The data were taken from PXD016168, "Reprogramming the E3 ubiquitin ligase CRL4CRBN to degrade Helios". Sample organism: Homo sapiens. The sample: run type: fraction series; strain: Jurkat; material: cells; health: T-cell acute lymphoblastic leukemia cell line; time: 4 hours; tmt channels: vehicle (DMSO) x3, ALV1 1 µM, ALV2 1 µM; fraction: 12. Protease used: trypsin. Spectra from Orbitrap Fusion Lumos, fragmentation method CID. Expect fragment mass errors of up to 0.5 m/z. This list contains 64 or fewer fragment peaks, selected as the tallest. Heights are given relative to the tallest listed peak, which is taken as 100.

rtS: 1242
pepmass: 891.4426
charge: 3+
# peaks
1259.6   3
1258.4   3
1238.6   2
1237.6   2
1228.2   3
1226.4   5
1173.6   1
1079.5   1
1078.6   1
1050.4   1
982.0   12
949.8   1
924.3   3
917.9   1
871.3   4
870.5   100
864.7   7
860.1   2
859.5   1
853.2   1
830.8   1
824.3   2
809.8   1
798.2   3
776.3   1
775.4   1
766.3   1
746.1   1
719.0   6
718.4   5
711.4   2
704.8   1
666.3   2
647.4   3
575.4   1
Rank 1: (+229.16)-C(+57.02)GQAESSEK(+229.16)PNAEDM(+15.99)TSK(+229.16)
Estimated confidence: 90%
Close rivals: nothing close
Mods: a TMT 6/10/11-plex tag on the N-terminus, carbamidomethylation on C1, a TMT 6/10/11-plex tag on K9, oxidation on M15 and a TMT 6/10/11-plex tag on K18
Molecular formula: C100[13C]12H185N26[15N]3O41S2
Precursor error: +0.8 ppm
Protein's organism: Homo sapiens
Observed mass: 2671.306 Da
Cleavage: one end was not made by the enzyme
Residues whose order the peaks leave open: C1-E8, P10-E13, M15-K18
Matched peaks:
b14(2+) 982.0
b9(2+) 718.4
y10(2+) 798.2
b13(2+) 924.3
y4 711.4
y9 1237.6
y9 iso1 1238.6